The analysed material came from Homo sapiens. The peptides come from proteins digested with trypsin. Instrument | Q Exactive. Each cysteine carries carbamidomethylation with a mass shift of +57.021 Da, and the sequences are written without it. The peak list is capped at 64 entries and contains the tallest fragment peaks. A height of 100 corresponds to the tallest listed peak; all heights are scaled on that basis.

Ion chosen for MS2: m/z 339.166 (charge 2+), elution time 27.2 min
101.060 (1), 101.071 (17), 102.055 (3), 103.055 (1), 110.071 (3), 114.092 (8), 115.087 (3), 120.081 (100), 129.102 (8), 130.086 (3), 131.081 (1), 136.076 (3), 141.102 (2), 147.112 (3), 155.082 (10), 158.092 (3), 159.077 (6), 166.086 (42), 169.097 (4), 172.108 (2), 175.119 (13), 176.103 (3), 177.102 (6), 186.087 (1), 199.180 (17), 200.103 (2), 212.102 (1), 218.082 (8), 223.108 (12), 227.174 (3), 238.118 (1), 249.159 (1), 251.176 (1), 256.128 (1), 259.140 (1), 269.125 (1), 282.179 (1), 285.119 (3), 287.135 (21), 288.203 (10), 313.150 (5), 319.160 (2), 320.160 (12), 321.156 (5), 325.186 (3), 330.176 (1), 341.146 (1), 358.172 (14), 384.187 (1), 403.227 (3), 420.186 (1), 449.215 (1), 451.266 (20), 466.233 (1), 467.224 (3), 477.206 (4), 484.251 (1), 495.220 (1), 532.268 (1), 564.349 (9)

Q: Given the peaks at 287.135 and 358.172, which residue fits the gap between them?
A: The step is 71.037; alanine (A) has residue mass 71.037 and matches it.

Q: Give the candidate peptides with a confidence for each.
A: TGQAPGF
Match confidence: 0.90

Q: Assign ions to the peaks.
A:
120.081 → immonium F
166.086 → y1+
287.135 → b3+
101.071 → immonium Q
358.172 → b4+
223.108 → y2+
320.160 → y3+
155.082 → internal PG
159.077 → b2+
169.097 → internal AP
158.092 → internal GQ-CO
141.102 → internal AP-CO
172.108 → internal QA-CO
200.103 → internal QA
269.125 → b3-H2O+
341.146 → b4-NH3+
259.140 → a3+
186.087 → internal GQ
330.176 → a4+
131.081 → a2+
495.220 → b6-NH3+